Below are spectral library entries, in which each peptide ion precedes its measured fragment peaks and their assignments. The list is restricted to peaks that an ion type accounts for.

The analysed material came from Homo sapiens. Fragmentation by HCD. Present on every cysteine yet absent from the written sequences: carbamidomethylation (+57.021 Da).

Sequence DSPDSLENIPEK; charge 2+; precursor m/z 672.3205
    129.103 / 5 (y1-H2O)
    130.087 / 3 (y1-NH3)
    147.113 / 10 (y1)
    175.072 / 16 (a2)
    185.092 / 10 (internal SP)
    199.108 / 4 (internal PE-CO)
    203.067 / 9 (b2)
    213.087 / 28 (internal PD)
    227.103 / 10 (internal PE)
    258.145 / 3 (y2-H2O)
    272.124 / 2 (a3)
    276.156 / 6 (y2)
    282.109 / 10 (b3-H2O)
    300.119 / 15 (b3)
    355.199 / 4 (y3-H2O)
    357.177 / 2 (internal LEN)
    373.209 / 100 (y3)
    397.136 / 3 (b4-H2O)
    413.204 / 3 (internal PDSL)
    444.206 / 2 (internal SLEN)
    484.167 / 3 (b5-H2O)
    486.293 / 7 (y4)
    502.178 / 2 (b5)
    542.249 / 5 (internal PDSLE)
    562.287 / 17 (y10-H2O++)
    571.292 / 88 (y10++)
    597.251 / 4 (b6-H2O)
    600.336 / 12 (y5)
    614.808 / 3 (y11++)
    656.288 / 8 (internal PDSLEN)
    663.311 / 2 (precursor-H2O++)
    711.372 / 3 (y6-H2O)
    729.379 / 25 (y6)
    842.462 / 13 (y7)
    911.478 / 2 (y8-H2O)
    929.495 / 29 (y8)
    954.407 / 2 (b9-NH3)
    971.429 / 4 (b9)
    1026.509 / 2 (y9-H2O)
    1027.518 / 2 (y9-H2O M+1)
    1044.522 / 25 (y9)
    1141.575 / 12 (y10)
Est. probability: 0.99

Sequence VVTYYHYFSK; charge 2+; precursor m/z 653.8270
    110.071 / 16 (H immonium)
    120.081 / 5 (F immonium)
    129.102 / 24 (y1-H2O)
    130.086 / 12 (y1-NH3)
    136.076 / 19 (Y immonium)
    147.113 / 21 (y1)
    171.149 / 100 (a2)
    173.129 / 6 (internal VT-CO)
    199.144 / 35 (b2)
    201.123 / 7 (internal VT)
    216.134 / 5 (y2-H2O)
    234.145 / 20 (y2)
    237.123 / 21 (internal TY-CO)
    265.119 / 9 (internal TY)
    273.134 / 17 (internal YH-CO)
    282.181 / 10 (b3-H2O)
    300.192 / 11 (b3)
    301.129 / 33 (internal YH)
    311.139 / 4 (internal YF)
    381.213 / 15 (y3)
    398.169 / 4 (internal YFS)
    448.196 / 4 (internal HYF)
    464.192 / 33 (internal YYH)
    504.234 / 5 (y7++)
    535.228 / 4 (internal HYFS)
    544.276 / 23 (y4)
    554.758 / 5 (y8++)
    565.240 / 22 (internal TYYH)
    627.256 / 5 (internal YYHY)
    681.336 / 28 (y5)
    844.398 / 23 (y6)
    1007.463 / 11 (y7)
    1108.509 / 23 (y8)
Est. probability: 0.99

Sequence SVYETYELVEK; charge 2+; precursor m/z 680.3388
    102.055 / 3 (E immonium)
    129.102 / 7 (y1-H2O)
    130.086 / 3 (y1-NH3)
    136.076 / 75 (Y immonium)
    147.113 / 6 (y1)
    159.113 / 100 (a2)
    187.108 / 36 (b2)
    237.121 / 2 (internal TY-CO)
    243.135 / 2 (internal EL)
    258.145 / 5 (y2-H2O)
    265.118 / 24 (internal TY)
    276.155 / 8 (y2)
    293.113 / 24 (internal YE)
    350.171 / 7 (b3)
    375.224 / 6 (y3)
    376.149 / 3 (internal YET-H2O)
    394.160 / 6 (internal YET)
    406.199 / 2 (internal YEL)
    488.308 / 6 (y4)
    507.246 / 2 (internal TYEL)
    523.204 / 1 (internal ETYE)
    578.282 / 6 (y9-H2O++)
    587.288 / 2 (y9++)
    617.353 / 6 (y5)
    780.414 / 12 (y6)
    881.461 / 32 (y7)
    992.490 / 4 (y8-H2O)
    1010.504 / 17 (y8)
    1155.551 / 2 (y9-H2O)
    1173.567 / 30 (y9)
Est. probability: 0.99

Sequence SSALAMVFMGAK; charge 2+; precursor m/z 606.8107
    120.081 / 16 (F immonium)
    129.103 / 14 (y1-H2O)
    130.087 / 12 (y1-NH3)
    147.113 / 11 (y1)
    157.061 / 18 (b2-H2O)
    157.134 / 7 (internal AL-CO)
    159.077 / 8 (internal SA)
    185.129 / 9 (internal AL)
    201.125 / 58 (y2-NH3)
    228.098 / 99 (b3-H2O)
    246.109 / 32 (b3)
    272.161 / 7 (internal SAL)
    275.172 / 13 (y3)
    406.213 / 10 (y4)
    412.222 / 10 (b5-H2O)
    430.234 / 9 (b5)
    553.277 / 13 (y5)
    652.348 / 31 (y6)
    783.395 / 73 (y7)
    854.429 / 100 (y8)
    967.512 / 15 (y9)
Est. probability: 0.99